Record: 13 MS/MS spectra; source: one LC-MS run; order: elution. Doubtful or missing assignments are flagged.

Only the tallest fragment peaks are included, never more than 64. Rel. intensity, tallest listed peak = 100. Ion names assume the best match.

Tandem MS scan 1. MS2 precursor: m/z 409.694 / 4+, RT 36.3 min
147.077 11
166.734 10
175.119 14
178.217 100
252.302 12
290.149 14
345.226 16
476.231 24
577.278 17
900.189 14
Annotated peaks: 175.119 -> y1, 290.149 -> y2, 476.231 -> y3, 577.278 -> y4
Peptide: KTPC(cam)GEGSK(gg)TWDR
Reliability: likely, 65%
Close rivals: K(gg)TPC(cam)GEGSKTWDR, unlikely, 20%
The doubt is over which residue is modified.
Organism: Homo sapiens

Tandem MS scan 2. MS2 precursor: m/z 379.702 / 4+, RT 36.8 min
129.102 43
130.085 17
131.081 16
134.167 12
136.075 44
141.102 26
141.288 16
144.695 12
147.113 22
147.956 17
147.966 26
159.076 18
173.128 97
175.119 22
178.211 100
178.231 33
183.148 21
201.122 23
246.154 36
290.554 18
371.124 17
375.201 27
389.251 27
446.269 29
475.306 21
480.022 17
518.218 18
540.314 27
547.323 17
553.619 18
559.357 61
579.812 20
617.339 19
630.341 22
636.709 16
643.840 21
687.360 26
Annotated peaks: 175.119 -> y1, 246.154 -> y2, 375.201 -> y3, 617.339 -> y4, 643.840 -> y10²⁺, 687.360 -> y11²⁺
Peptide: AASAAREELK(gg)EAR
Reliability: probable, 90%
Formula: C61H106N22O23
Theoretical neutral mass: 1514.7801 Da
Organism: Homo sapiens

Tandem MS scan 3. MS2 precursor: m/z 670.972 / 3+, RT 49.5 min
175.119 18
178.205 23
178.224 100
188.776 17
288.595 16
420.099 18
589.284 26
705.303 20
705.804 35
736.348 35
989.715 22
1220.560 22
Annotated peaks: 175.119 -> y1, 589.284 -> y4, 705.303 -> y11²⁺, 705.804 -> y11²⁺ iso1, 736.348 -> y5
Peptide: EMVK(gg)AEEDTQFNYHR
Reliability: probable, 90%
Formula: C85H127N25O30S
Theoretical neutral mass: 2009.8901 Da
Organism: Homo sapiens

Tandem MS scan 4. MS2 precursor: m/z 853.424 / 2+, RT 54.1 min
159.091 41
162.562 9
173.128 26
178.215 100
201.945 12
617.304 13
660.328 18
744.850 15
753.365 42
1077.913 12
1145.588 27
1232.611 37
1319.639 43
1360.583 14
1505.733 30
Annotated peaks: 159.091 -> immonium W, 173.128 -> a2, 660.328 -> y11²⁺, 744.850 -> y12-NH3²⁺, 753.365 -> y12²⁺, 1145.588 -> y9, 1232.611 -> y10, 1319.639 -> y11, 1505.733 -> y12
Peptide: TVWSSGDDK(gg)EQLVK
Reliability: possible, 60%
Close rivals: TVWSSGDDKEQLVK(gg), unlikely, 25%
The doubt is over which residue is modified.
Organism: Homo sapiens

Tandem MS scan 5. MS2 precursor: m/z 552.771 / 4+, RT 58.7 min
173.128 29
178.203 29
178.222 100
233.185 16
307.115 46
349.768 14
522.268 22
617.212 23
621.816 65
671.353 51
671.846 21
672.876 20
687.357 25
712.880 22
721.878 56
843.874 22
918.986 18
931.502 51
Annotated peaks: 621.816 -> y10²⁺, 671.353 -> y11²⁺, 712.880 -> y12-H2O²⁺, 721.878 -> y12²⁺, 931.502 -> y7
Peptide: DGTESYLTVSSHPNSLMK(gg)K
Reliability: possible, 45%
Close rivals: DGTESYLTVSSHPNSLMKK(gg), unlikely, 10%
The doubt is over which residue is modified.

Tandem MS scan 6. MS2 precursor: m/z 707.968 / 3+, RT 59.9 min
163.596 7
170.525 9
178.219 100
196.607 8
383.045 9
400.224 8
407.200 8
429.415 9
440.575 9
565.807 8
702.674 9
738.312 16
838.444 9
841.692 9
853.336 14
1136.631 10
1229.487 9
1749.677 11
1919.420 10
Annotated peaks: 738.312 -> y6, 853.336 -> y7, 1229.487 -> y10
Peptide: K(gg)EDMFKDNFDEMDTSR
Reliability: unlikely, 30%
Close rivals: KEDMFK(gg)DNFDEMDTSR, unlikely, 25%
The doubt is over which residue is modified.

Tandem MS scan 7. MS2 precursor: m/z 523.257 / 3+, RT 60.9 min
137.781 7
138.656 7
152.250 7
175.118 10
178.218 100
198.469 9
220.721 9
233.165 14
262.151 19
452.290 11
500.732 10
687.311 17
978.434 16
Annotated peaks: 175.118 -> y1, 233.165 -> a2, 262.151 -> y2, 687.311 -> y5, 978.434 -> y7
Peptide: LFSK(gg)YQYFDSR
Reliability: probable, 90%
Formula: C73H102N18O21
Theoretical neutral mass: 1566.7467 Da
Organism: Homo sapiens

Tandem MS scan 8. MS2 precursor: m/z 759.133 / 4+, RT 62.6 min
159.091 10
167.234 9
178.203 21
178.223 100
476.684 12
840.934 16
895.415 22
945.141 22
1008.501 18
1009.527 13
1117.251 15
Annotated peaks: 159.091 -> immonium W, 840.934 -> y15²⁺, 895.415 -> y8, 1008.501 -> y9
Peptide: TTWVTK(gg)HAAENPGKYNILGTNTIM(ox)DK
Reliability: possible, 55%

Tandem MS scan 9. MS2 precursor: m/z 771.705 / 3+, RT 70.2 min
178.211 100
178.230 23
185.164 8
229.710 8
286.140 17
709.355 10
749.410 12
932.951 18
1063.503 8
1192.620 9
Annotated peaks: 286.140 -> b3, 932.951 -> y16²⁺
Peptide: GEVYPFGIVGM(ox)ANK(gg)GDC(cam)LQK
Reliability: possible, 45%
Close rivals: GEVYPFGIVGM(ox)ANKGDC(cam)LQK(gg), unlikely, 15%
The doubt is over which residue is modified.

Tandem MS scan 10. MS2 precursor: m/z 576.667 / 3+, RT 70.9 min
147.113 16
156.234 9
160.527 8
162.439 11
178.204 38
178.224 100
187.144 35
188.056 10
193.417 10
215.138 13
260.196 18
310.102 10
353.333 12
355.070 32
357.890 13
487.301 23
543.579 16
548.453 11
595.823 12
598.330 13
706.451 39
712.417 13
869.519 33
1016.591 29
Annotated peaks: 147.113 -> y1, 260.196 -> y2, 706.451 -> y6, 712.417 -> b6, 869.519 -> y7, 1016.591 -> y8
Peptide: KQAAAK(gg)FYSFLVLK
Reliability: likely, 70%
Close rivals: K(gg)QAAAKFYSFLVLK, unlikely, 15%
The doubt is over which residue is modified.

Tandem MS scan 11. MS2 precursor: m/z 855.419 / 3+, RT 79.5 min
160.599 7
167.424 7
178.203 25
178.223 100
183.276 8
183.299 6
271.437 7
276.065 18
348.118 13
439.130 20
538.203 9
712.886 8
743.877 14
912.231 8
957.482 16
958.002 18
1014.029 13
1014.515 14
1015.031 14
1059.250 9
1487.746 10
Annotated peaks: 276.065 -> b2, 439.130 -> b3, 538.203 -> b4, 743.877 -> y13²⁺, 957.482 -> y17²⁺, 1014.029 -> y18²⁺
Peptide: DC(cam)YVLSQLVGEK(gg)GHVTGIDMTK
Reliability: possible, 50%
Close rivals: DC(cam)YVLSQLVGEKGHVTGIDMTK(gg), unlikely, 10%
The doubt is over which residue is modified.

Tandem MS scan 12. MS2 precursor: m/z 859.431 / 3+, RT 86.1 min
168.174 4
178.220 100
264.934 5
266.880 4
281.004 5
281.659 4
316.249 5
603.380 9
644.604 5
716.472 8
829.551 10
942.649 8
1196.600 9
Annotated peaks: 603.380 -> y4, 716.472 -> y5, 829.551 -> y6, 942.649 -> y7
Peptide: GQFNFDHPDAFDNELILK(gg)TLK
Reliability: possible, 55%

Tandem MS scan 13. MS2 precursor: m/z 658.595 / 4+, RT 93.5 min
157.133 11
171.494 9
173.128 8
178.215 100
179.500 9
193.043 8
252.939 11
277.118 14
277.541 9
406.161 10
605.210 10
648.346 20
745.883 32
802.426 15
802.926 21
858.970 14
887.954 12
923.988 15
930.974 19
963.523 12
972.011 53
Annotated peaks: 157.133 -> a2, 406.161 -> internal FEE, 648.346 -> y15³⁺, 745.883 -> y11²⁺, 802.426 -> y12²⁺, 802.926 -> y12²⁺ iso1, 858.970 -> y13²⁺, 972.011 -> y15²⁺
Peptide: ALFEEVPELLTEAEK(gg)KEWVEK
Reliability: unlikely, 25%
Close rivals: ALFEEVPELLTEAEKK(gg)EWVEK, unlikely, 25%; ALFEEVPELLTEAEKKEWVEK(gg), unlikely, 10%
The doubt is over which residue is modified.

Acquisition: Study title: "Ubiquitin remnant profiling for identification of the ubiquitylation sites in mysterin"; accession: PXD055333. The sample material stems from Homo sapiens. HEK293T lysates trypsin-digested; K-ε-GG ubiquitin remnant peptides enriched (PTMScan kit); EASY-nLC 1200 C18 120-min gradient; Orbitrap Fusion Lumos DDA, HCD 30%. Sample conditions: strain: HEK293T; material: cells; extract: K-ε-GG ubiquitin remnant peptide enrichment. Proteolysis was carried out with trypsin. Note that the data were acquired on Orbitrap Fusion Lumos with HCD fragmentation.